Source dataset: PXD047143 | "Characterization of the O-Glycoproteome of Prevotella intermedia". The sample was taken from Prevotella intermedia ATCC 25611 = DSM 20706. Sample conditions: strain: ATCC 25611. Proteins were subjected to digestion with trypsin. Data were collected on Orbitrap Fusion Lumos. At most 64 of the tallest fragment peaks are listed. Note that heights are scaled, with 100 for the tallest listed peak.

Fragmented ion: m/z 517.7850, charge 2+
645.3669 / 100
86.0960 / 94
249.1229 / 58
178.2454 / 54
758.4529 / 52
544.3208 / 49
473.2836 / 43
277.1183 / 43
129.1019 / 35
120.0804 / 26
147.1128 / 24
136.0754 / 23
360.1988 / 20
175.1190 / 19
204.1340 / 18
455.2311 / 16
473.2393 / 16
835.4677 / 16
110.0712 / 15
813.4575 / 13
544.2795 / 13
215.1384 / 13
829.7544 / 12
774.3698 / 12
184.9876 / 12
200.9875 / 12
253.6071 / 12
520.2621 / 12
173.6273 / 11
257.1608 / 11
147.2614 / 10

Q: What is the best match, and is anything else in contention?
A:
* EFITALANR, probability 0.99

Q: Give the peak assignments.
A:
86.0960	imm. L/I
120.0804	imm. F
175.1190	y1
215.1384	internal IT
249.1229	a2
277.1183	b2
360.1988	y3
473.2393	b4-H2O
473.2836	y4
544.2795	b5-H2O
544.3208	y5
645.3669	y6
758.4529	y7